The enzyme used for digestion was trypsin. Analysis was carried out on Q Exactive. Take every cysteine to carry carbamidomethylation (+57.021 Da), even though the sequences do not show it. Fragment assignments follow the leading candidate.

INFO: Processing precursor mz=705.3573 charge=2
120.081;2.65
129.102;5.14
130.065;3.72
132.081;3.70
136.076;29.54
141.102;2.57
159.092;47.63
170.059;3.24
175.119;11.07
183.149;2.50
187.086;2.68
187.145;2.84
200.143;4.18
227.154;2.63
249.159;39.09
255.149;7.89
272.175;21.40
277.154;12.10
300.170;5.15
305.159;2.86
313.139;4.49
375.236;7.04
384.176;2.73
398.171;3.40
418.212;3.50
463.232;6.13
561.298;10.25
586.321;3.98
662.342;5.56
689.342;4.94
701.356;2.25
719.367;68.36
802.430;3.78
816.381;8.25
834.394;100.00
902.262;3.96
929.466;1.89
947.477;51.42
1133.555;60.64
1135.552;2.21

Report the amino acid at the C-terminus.
Arginine, R.

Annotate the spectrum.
{"imm Y": 136.076, "imm W": 159.092, "y1": 175.119, "a2": 249.159, "internal-IW-CO": 272.175, "b2": 277.154, "internal-IW": 300.170, "y3": 375.236, "b3": 463.232, "y5": 561.298, "y6": 662.342, "y7-H2O": 701.356, "y7": 719.367, "y8-H2O": 816.381, "y8": 834.394, "y9-H2O": 929.466, "y9": 947.477, "y10": 1133.555}

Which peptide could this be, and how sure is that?
YIWIDGTGESLR
Match confidence: 0.99

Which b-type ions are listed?
b2 and b3.

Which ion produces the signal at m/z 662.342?
The signal at m/z 662.342 corresponds to y6, namely the last 6 residues (TGESLR), charge 1+.

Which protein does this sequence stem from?
glutamine synthetase (410066, A0A7M7IHS6), residues 72 to 83.